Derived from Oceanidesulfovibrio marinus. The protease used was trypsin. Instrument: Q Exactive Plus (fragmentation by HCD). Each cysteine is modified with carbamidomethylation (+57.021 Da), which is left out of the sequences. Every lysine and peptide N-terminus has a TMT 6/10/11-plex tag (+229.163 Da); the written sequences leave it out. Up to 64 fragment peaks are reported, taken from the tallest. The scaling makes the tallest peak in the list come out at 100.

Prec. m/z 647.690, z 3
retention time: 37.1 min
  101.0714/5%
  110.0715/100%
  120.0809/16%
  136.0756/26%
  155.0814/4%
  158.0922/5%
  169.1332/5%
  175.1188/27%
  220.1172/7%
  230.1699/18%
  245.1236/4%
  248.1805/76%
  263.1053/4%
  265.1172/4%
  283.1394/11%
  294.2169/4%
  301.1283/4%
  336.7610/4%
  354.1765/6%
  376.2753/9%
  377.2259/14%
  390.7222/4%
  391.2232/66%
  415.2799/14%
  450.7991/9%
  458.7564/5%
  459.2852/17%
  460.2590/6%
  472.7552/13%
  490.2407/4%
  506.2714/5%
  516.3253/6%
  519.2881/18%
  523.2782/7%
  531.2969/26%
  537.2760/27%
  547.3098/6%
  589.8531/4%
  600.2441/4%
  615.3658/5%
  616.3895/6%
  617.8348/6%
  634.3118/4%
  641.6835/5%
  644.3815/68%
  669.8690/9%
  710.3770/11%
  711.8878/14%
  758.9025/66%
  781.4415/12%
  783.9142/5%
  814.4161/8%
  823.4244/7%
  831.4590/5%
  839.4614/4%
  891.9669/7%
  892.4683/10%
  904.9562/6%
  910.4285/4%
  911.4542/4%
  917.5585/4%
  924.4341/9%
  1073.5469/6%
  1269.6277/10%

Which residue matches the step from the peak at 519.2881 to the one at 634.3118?
It works out to 115.0237, which fits aspartate (D) (residue mass 115.0269).

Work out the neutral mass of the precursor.
The value is 1940.048 Da, the product of (m/z − 1.00728) and 3.

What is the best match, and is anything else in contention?
KIEAMFEDGSISR [confident, 99%]

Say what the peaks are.
y1 (175.1188), y5 (519.2881), y6 (634.3118), y8 (910.4285), b1²⁺ (294.2169), b3²⁺ (415.2799), b4²⁺ (450.7991), b6²⁺ (589.8531), b8²⁺ (711.8878), b10²⁺ (783.9142), y1-NH3 (158.0922), y2-NH3 (245.1236), b11-H2O²⁺ (831.4590), precursor-H2O³⁺ (641.6835), F immonium (120.0809), whole tag (230.1699)

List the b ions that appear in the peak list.
b1, b3, b4, b6, b8 and b10.

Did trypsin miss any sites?
The sequence shows 1: after K1.

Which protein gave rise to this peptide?
Small ribosomal subunit protein uS2 (rpsB, A0A6P1ZKW0), residues 116 to 128.